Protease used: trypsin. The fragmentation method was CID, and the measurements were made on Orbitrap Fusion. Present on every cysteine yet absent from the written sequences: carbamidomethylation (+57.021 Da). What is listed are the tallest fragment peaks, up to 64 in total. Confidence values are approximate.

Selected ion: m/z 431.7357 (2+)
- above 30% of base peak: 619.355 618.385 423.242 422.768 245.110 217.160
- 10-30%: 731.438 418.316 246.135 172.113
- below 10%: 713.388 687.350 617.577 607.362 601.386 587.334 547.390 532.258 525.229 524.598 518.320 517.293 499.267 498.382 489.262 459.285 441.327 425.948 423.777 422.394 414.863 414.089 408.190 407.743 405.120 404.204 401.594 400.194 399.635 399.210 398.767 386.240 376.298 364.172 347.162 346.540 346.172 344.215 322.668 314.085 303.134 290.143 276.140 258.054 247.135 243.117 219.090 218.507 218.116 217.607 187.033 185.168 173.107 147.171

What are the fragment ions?
346.17 b3 | 404.20 y3 | 423.24 parent-NH3²⁺ | 499.27 y4-H2O | 517.29 y4 | 587.33 b5 | 713.39 y6-H2O | 731.44 y6

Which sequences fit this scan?
#1 MLTLQEK, high, 98%

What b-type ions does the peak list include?
b3 and b5.

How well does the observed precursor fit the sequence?
The theoretical value, m/z 431.7388, yields a relative error of -7.1 ppm.

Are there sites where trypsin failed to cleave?
None present.

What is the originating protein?
Amine oxidase (PDS, A0A2H4YKL1), residues 190 to 196; it is shared, with other genes numbering 1.